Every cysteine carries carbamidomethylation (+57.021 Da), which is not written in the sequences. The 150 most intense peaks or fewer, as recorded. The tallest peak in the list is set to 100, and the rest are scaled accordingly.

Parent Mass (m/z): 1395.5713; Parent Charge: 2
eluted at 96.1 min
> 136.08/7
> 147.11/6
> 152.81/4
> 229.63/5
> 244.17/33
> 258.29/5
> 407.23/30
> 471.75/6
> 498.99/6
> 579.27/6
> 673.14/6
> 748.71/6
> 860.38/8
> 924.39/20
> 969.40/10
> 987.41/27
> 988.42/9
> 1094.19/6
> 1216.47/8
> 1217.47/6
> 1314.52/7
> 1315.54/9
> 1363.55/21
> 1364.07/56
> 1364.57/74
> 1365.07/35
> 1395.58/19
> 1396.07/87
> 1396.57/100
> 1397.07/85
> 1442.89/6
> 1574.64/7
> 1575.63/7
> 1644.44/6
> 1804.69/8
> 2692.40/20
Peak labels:
y(1) +K 147.11
y(2) +P 244.17
y(3) +Y 407.23
y(5) +GD 579.27
y(9) 987.41
y(12) +PDD 1314.52
y(14) +PY 1574.64
b(7) 924.39
b(9) +YE 1216.47
y(9)-H2O 969.40
b(7)-CH4SO 860.38
precursor-CH4SO(2+) 1363.55
imm Y 136.08
y(9) 13C 988.42
b(9) 13C 1217.47
precursor-CH4SO(2+) 13C 1364.07
precursor-CH4SO(2+) 13C2 1364.57
precursor-CH4SO(2+) 13C3 1365.07
y(14) 13C 1575.63
Peptide matches: {"YNM(+15.99)RVEDYEPYPDDGMGYGDYPK": 0.90}
Chemical formula: C123H168N28O43S2; Theoretical neutral mass: 2789.1261 Da; Backbone bonds with an ion: 8 of 22; Source protein: NADH dehydrogenase [ubiquinone] 1 beta subcomplex subunit 8, mitochondrial (NDUFB8, O95169); Protein positions: 55-77; Order taken from the database: Y1-D7, Y8-E9, P10-Y11, P12-D14, G15-Y18, G19-D20

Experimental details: Derived from Homo sapiens. Recorded for this sample: method: Q Exactive, LC-MS/MS. The sample was digested using trypsin. Fragmented by HCD.